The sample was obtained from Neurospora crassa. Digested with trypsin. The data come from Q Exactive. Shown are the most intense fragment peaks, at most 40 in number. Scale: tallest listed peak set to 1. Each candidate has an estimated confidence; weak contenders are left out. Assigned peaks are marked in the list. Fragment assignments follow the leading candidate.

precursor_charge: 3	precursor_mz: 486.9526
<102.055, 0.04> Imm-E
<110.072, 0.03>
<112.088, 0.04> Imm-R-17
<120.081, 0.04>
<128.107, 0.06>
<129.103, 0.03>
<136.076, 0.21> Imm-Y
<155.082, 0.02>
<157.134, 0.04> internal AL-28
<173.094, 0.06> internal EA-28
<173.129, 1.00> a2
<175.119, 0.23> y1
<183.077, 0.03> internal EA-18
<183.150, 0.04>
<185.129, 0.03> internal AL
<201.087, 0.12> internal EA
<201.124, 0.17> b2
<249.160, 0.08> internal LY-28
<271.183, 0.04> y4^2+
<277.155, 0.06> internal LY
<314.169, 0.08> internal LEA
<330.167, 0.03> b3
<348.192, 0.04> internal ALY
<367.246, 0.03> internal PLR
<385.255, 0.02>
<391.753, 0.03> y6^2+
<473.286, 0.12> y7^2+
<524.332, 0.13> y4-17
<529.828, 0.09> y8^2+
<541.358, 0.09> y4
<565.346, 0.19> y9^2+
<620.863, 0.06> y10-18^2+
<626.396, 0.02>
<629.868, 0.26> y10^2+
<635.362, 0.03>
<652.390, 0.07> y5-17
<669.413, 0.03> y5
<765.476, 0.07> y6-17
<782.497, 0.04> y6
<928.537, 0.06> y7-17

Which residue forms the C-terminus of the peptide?
Arginine (R)

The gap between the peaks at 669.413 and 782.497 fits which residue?
A residue mass of 113.084, that of leucine or isoleucine (L/I), matches the observed gap of 113.084.

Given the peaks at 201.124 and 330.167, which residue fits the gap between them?
Difference 129.043, in line with glutamate (E) (residue mass 129.043).

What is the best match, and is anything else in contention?
SLEALYLQPLRR
Posterior probability: 99%
Other candidates: n/a